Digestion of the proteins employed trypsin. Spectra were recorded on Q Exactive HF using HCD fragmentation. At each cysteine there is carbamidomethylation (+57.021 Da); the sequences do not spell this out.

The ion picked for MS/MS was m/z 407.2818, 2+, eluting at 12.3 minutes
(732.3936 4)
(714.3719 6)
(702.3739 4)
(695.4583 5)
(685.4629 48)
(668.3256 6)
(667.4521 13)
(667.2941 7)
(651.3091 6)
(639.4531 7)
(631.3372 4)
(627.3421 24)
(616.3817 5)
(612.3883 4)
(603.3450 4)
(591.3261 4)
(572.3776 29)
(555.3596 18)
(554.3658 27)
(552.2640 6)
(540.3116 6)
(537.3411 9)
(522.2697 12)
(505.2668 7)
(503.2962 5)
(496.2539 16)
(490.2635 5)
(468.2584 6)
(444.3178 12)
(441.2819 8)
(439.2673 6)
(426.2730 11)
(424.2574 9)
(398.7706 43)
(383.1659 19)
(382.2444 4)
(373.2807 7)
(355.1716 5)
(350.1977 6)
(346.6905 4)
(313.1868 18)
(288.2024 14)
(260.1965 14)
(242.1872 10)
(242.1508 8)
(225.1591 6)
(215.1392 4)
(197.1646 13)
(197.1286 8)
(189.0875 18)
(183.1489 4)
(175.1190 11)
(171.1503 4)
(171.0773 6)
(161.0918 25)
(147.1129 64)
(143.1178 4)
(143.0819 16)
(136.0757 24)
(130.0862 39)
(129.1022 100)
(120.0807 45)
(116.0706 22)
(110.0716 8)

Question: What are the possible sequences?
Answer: {"KLQALLK": 0.95}

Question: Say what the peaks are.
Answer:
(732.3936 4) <unknown>
(714.3719 6) <unknown>
(702.3739 4) <unknown>
(695.4583 5) <unknown>
(685.4629 48) <y6>
(668.3256 6) <unknown>
(667.4521 13) <b6>
(667.2941 7) <unknown>
(651.3091 6) <unknown>
(639.4531 7) <a6>
(631.3372 4) <unknown>
(627.3421 24) <unknown>
(616.3817 5) <unknown>
(612.3883 4) <unknown>
(603.3450 4) <unknown>
(591.3261 4) <unknown>
(572.3776 29) <y5>
(555.3596 18) <unknown>
(554.3658 27) <b5>
(552.2640 6) <unknown>
(540.3116 6) <unknown>
(537.3411 9) <b5-NH3>
(522.2697 12) <unknown>
(505.2668 7) <unknown>
(503.2962 5) <unknown>
(496.2539 16) <unknown>
(490.2635 5) <unknown>
(468.2584 6) <unknown>
(444.3178 12) <y4>
(441.2819 8) <b4>
(439.2673 6) <unknown>
(426.2730 11) <internal LQAL>
(424.2574 9) <b4-NH3>
(398.7706 43) <precursor-NH3++>
(383.1659 19) <unknown>
(382.2444 4) <unknown>
(373.2807 7) <y3>
(355.1716 5) <unknown>
(350.1977 6) <unknown>
(346.6905 4) <unknown>
(313.1868 18) <internal LQA>
(288.2024 14) <unknown>
(260.1965 14) <y2>
(242.1872 10) <b2>
(242.1508 8) <unknown>
(225.1591 6) <b2-NH3>
(215.1392 4) <unknown>
(197.1646 13) <unknown>
(197.1286 8) <unknown>
(189.0875 18) <unknown>
(183.1489 4) <unknown>
(175.1190 11) <unknown>
(171.1503 4) <unknown>
(171.0773 6) <unknown>
(161.0918 25) <unknown>
(147.1129 64) <y1>
(143.1178 4) <unknown>
(143.0819 16) <unknown>
(136.0757 24) <unknown>
(130.0862 39) <y1-NH3>
(129.1022 100) <y1-H2O>
(120.0807 45) <unknown>
(116.0706 22) <unknown>
(110.0716 8) <unknown>